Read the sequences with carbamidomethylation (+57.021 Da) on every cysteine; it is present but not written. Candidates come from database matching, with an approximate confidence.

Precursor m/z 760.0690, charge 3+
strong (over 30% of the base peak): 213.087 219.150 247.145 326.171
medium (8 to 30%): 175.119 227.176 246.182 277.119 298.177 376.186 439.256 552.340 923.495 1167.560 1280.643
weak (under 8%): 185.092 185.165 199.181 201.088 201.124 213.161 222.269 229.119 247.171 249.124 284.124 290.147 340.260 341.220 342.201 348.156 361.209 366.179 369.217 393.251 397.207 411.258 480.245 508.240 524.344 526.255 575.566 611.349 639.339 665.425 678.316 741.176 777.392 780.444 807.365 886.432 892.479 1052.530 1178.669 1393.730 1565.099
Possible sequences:
1) VFEAPDILLLDEPTNHLDVK	very strong, 99%
Modifications: none | Chemical formula: C104H164N24O33 | Monoisotopic mass: 2277.1893 Da | Precursor mass error: -1.8 ppm | Share of listed intensity explained: 82% | Backbone bonds with an ion: 10 of 19 | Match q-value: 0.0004 | Protein: Elongation factor 3 (SMACR_03040, A0A8S8ZNZ7) | Protein positions: 570-589 | Taxon: Sordaria macrospora
Identified fragments: y2 (246.18) | y3 (361.21) | y5 (611.35) | y8 (923.50) | y9 (1052.53) | y10 (1167.56) | y11 (1280.64) | y12 (1393.73) | b2 (247.15) | b3 (376.19) | a2 (219.15) | internal PD-28 (185.09) | internal IL-28 (199.18) | internal EA (201.09) | internal DI-28 (201.12) | internal PD (213.09) | internal IL (227.18) | internal DI (229.12) | internal FE-28 (249.12) | internal FE (277.12) | internal APD (284.12) | internal PDI (326.17) | internal ILL (340.26) | internal DIL (342.20) | internal FEA (348.16) | internal HLD (366.18) | internal APDI (397.21) | internal PDIL (439.26) | internal PDILL (552.34) | internal PDILLL (665.43) | internal PTNHLD (678.32)

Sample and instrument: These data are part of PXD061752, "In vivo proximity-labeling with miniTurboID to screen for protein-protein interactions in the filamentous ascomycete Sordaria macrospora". In terms of species, the sample is from Sordaria macrospora. Mycelium grown 3 days in BMM, biotin pulse; lysis, Strep-Tactin affinity capture of biotinylated proteins, SDS-PAGE, in-gel trypsin digestion, C18 StageTips; nanoLC C18 on Q Exactive HF, data-dependent top10 HCD; MaxQuant LFQ. Experimental condition: material: mycelium, biotin affinity-enriched proteins; medium: Biomalt maize medium. Enzyme used for proteolysis: trypsin. Instrument: Q Exactive HF. Fragment m/z values are singly charged equivalents where a charge could be assigned, and as recorded otherwise.